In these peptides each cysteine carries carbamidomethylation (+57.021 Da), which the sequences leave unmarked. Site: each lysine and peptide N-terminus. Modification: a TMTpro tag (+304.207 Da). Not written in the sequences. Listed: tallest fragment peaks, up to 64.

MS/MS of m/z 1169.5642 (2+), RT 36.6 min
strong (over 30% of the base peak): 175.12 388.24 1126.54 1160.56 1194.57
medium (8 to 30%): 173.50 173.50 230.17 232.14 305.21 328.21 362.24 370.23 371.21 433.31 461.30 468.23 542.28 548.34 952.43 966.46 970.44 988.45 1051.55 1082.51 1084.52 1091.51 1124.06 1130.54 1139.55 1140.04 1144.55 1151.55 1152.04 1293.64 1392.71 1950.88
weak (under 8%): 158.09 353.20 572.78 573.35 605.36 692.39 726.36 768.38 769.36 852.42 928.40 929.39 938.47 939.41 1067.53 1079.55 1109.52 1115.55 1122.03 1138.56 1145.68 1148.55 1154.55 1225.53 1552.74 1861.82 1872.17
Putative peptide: GVSGSCNIDVVCPEGDGRR (confident, 99%)
Monoisotopic mass: 2337.1126 Da
Error: +0.5 ppm
Matched intensity: 68%
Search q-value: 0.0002
Protein match: Protease 1 (P15636)
Organism: Achromobacter lyticus
Measured neutral mass: 2337.114 Da
Order not fixed by the main ion series: P13-D16, G17-R18
Fragment ions:
mz,ion
158.09,y1-NH3
175.12,y1
305.21,whole tag
362.24,b1
370.23,y3-H2O
371.21,y3-NH3
388.24,y3
433.31,a2
461.30,b2
542.28,y5-H2O
548.34,b3
572.78,y10(2+)
605.36,b4
692.39,b5
768.38,y7-H2O
769.36,y7-NH3
852.42,b6
928.40,y8-H2O
929.39,y8-NH3
938.47,a7
939.41,y17(2+)
966.46,b7
1051.55,a8
1079.55,b8
1082.51,b18(2+)
1126.54,y10-H2O
1144.55,y10
1160.56,precursor-H2O(2+)
1194.57,b9
1293.64,b10
1392.71,b11
1552.74,b12
1950.88,b16

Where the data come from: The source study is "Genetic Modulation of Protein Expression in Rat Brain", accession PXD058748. This sample is of Rattus norvegicus origin. The sample: material: whole brain. Peptides were produced with trypsin as the protease. Recorded with HCD fragmentation (instrument: Orbitrap Fusion).